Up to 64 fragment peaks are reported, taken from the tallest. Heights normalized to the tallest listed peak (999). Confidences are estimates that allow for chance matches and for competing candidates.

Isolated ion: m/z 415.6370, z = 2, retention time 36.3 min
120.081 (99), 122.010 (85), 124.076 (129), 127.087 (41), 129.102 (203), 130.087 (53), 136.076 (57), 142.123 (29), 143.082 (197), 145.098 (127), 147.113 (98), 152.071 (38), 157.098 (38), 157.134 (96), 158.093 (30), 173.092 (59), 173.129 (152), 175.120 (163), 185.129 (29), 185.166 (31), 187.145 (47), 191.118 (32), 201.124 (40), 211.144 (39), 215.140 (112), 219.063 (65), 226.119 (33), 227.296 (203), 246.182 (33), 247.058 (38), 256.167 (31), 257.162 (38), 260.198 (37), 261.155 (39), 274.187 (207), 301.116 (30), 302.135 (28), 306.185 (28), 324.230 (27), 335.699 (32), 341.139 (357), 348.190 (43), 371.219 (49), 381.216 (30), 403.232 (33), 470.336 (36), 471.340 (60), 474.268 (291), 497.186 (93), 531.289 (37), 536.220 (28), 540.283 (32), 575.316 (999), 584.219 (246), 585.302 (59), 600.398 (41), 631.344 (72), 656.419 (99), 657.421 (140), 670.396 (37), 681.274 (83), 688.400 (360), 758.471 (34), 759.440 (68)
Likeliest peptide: C(+45.99)PSC(+45.99)SNK (0.99)
Modifications: methylthio (MMTS) blocking on C1 and methylthio (MMTS) blocking on C4 | Elemental formula: C29H51N9O11S4 | Calculated mass: 829.2591 Da | Explained intensity: 23% | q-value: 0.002 | Observed mass: 829.259 Da
Identified fragments:
ion	m/z
y6++	341.139
y5	584.219
y1-H2O	129.102
y1	147.113
y4	497.186
a1	122.010
y6	681.274
a2	219.063
y1-NH3	130.087
y3	348.190
y2	261.155
b2	247.058

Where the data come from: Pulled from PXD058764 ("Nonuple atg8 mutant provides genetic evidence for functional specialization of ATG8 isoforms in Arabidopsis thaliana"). Species of origin: Arabidopsis thaliana. Experimental condition: strain: Col-0; material: seedlings, 7-day-old; extract: streptavidin pull-down of biotinylated proteins, on-bead trypsin digest. The digest was prepared with trypsin. Instrument used: Orbitrap Exploris 480. Fragmentation used: HCD.